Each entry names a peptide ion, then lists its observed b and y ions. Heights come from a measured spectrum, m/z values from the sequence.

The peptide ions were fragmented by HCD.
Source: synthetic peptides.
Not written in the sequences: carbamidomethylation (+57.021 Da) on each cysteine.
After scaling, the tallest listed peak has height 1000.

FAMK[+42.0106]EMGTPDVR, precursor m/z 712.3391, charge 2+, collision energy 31
904.419 (rel. int. 1000) = y8
274.187 (rel. int. 940) = y2
775.377 (rel. int. 780) = y7
644.336 (rel. int. 570) = y6
1074.525 (rel. int. 460) = y9
219.113 (rel. int. 330) = b2
486.267 (rel. int. 310) = y4
1205.565 (rel. int. 200) = y10
175.119 (rel. int. 140) = y1
587.315 (rel. int. 120) = y5
520.259 (rel. int. 70) = b4
537.766 (rel. int. 60) = y9(2+)
649.301 (rel. int. 60) = b5
389.214 (rel. int. 50) = y3
603.286 (rel. int. 50) = y10(2+)
350.153 (rel. int. 40) = b3
1276.602 (rel. int. 40) = y11
780.342 (rel. int. 10) = b6

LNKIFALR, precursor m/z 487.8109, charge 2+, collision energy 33
619.393 (rel. int. 1000) = y5
506.309 (rel. int. 970) = y4
747.488 (rel. int. 410) = y6
175.119 (rel. int. 390) = y1
359.240 (rel. int. 200) = y3
228.134 (rel. int. 190) = b2
431.269 (rel. int. 140) = y7(2+)
861.531 (rel. int. 140) = y7
374.247 (rel. int. 130) = y6(2+)
469.313 (rel. int. 110) = b4
356.229 (rel. int. 100) = b3
288.203 (rel. int. 40) = y2

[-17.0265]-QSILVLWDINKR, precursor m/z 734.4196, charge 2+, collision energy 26
425.239 (rel. int. 1000) = b4
944.531 (rel. int. 900) = y7
524.308 (rel. int. 770) = b5
831.447 (rel. int. 750) = y6
645.368 (rel. int. 350) = y5
522.303 (rel. int. 240) = y8(2+)
1043.600 (rel. int. 240) = y8
472.769 (rel. int. 230) = y7(2+)
637.392 (rel. int. 200) = b6
578.846 (rel. int. 190) = y9(2+)
530.341 (rel. int. 170) = y4
312.155 (rel. int. 110) = b3
417.257 (rel. int. 80) = y3
175.119 (rel. int. 70) = y1
416.227 (rel. int. 40) = y6(2+)
303.214 (rel. int. 30) = y2
635.388 (rel. int. 30) = y10(2+)
823.471 (rel. int. 30) = b7
1156.684 (rel. int. 20) = y9

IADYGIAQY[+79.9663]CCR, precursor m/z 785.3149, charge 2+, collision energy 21
937.306 (rel. int. 1000) = y6
633.324 (rel. int. 390) = b6
1107.411 (rel. int. 370) = y8
693.254 (rel. int. 340) = y10(2+)
866.268 (rel. int. 330) = y5
635.741 (rel. int. 260) = y9(2+)
738.210 (rel. int. 230) = y4
520.240 (rel. int. 200) = b5
300.155 (rel. int. 160) = b3
704.361 (rel. int. 130) = b7
1050.390 (rel. int. 110) = y7
728.773 (rel. int. 100) = y11(2+)
495.180 (rel. int. 90) = y3
463.219 (rel. int. 80) = b4
832.420 (rel. int. 80) = b8
1270.474 (rel. int. 40) = y9
1235.480 (rel. int. 30) = b10
1385.501 (rel. int. 30) = y10
185.128 (rel. int. 20) = b2

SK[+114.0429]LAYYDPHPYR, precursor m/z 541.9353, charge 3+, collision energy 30
335.177 (rel. int. 1000) = y5(2+)
435.235 (rel. int. 960) = y3
669.347 (rel. int. 560) = y5
555.754 (rel. int. 240) = y8(2+)
591.272 (rel. int. 230) = y9(2+)
647.814 (rel. int. 200) = y10(2+)
286.651 (rel. int. 180) = y4(2+)
330.177 (rel. int. 150) = b2
443.261 (rel. int. 150) = b3
947.437 (rel. int. 120) = y7
474.222 (rel. int. 110) = y7(2+)
784.374 (rel. int. 110) = y6
572.294 (rel. int. 100) = y4
955.452 (rel. int. 100) = b7
514.298 (rel. int. 90) = b4
677.362 (rel. int. 80) = b5
175.119 (rel. int. 60) = y1
1110.500 (rel. int. 60) = y8
392.690 (rel. int. 50) = y6(2+)
1181.537 (rel. int. 30) = y9
338.182 (rel. int. 20) = y2
840.425 (rel. int. 20) = b6

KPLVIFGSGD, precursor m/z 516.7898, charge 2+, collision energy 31
191.066 (rel. int. 1000) = y2
226.155 (rel. int. 610) = b2
438.307 (rel. int. 600) = b4
551.392 (rel. int. 570) = b5
134.045 (rel. int. 560) = y1
339.239 (rel. int. 470) = b3
842.513 (rel. int. 410) = b8
698.460 (rel. int. 320) = b6
482.188 (rel. int. 300) = y5
755.481 (rel. int. 290) = b7
278.098 (rel. int. 280) = y3
335.120 (rel. int. 220) = y4
595.272 (rel. int. 190) = y6
899.535 (rel. int. 180) = b9
421.760 (rel. int. 40) = b8(2+)
349.734 (rel. int. 30) = b6(2+)
450.271 (rel. int. 30) = b9(2+)
378.244 (rel. int. 20) = b7(2+)

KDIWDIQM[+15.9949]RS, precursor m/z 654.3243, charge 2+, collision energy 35
244.129 (rel. int. 1000) = b2
765.356 (rel. int. 812) = y6
357.213 (rel. int. 771) = b3
951.435 (rel. int. 771) = y7
650.329 (rel. int. 604) = y5
658.320 (rel. int. 292) = b5
1064.519 (rel. int. 292) = y8
1179.546 (rel. int. 292) = y9
537.245 (rel. int. 271) = y4
543.293 (rel. int. 188) = b4
262.151 (rel. int. 146) = y2
409.186 (rel. int. 146) = y3
771.404 (rel. int. 83) = b6
106.050 (rel. int. 42) = y1
601.803 (rel. int. 42) = b9(2+)
899.462 (rel. int. 21) = b7